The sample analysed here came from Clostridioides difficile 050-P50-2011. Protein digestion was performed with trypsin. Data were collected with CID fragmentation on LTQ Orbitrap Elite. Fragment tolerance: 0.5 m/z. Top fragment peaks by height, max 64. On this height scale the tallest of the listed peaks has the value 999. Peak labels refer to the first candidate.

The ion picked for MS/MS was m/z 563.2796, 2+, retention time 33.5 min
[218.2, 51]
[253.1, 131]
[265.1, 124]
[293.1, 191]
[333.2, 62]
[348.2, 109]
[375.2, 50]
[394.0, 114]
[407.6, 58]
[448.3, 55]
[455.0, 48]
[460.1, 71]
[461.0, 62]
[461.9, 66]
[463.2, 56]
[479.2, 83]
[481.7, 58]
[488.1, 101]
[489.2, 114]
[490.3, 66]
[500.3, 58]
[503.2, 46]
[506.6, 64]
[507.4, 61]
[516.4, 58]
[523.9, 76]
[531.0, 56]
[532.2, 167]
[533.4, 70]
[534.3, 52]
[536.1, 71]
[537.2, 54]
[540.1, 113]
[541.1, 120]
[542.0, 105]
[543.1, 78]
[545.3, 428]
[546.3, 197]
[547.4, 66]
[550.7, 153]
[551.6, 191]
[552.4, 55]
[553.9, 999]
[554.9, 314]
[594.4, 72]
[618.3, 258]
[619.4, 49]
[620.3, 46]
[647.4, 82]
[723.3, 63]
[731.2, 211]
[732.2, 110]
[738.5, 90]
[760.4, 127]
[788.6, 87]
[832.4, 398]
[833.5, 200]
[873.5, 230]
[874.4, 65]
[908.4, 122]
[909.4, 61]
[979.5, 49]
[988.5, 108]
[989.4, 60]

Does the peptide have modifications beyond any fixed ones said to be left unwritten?
The answer is no.

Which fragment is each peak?
y2 at 218.2 | b2 at 253.1 | b3-H2O at 348.2 | b4 at 479.2 | y5 at 532.2 | y5 M+1 at 533.4 | precursor-H2O^2+ at 553.9 | b5 at 594.4 | y6 at 647.4 | y7 at 760.4 | y8 at 873.5 | y8 M+1 at 874.4 | b8 at 908.4 | b8 M+1 at 909.4 | b9 at 979.5 | y9 at 988.5 | y9 M+1 at 989.4

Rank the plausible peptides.
HDLLDNAEAK 0.99

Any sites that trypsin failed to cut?
Count: 0.

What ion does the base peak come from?
m/z 553.9, ion precursor-H2O^2+, the whole peptide after loss of water.